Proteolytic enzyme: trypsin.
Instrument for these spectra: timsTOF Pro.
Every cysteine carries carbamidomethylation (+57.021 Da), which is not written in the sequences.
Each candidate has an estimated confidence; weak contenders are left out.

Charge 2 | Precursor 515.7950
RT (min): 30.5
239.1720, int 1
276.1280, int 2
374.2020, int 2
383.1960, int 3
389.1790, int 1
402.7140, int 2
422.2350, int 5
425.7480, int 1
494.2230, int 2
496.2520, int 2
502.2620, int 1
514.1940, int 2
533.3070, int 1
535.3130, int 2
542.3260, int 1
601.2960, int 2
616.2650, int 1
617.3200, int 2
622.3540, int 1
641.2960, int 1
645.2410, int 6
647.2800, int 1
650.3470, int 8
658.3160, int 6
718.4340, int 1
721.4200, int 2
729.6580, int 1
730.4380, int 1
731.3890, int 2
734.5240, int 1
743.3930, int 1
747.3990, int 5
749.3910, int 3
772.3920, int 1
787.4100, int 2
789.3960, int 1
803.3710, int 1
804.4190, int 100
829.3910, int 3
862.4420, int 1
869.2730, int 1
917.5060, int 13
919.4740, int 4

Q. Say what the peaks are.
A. y3 = 422.2350 | y5 = 650.3470 | y6 = 747.3990 | y6++ = 374.2020 | y7 = 804.4190 | y7++ = 402.7140 | y8 = 917.5060 | int PDIFQ = 601.2960

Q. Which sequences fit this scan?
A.
  IIGPDIFQK 0.99

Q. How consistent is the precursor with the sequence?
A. Theoretical m/z 515.8002; mass error -10.1 ppm.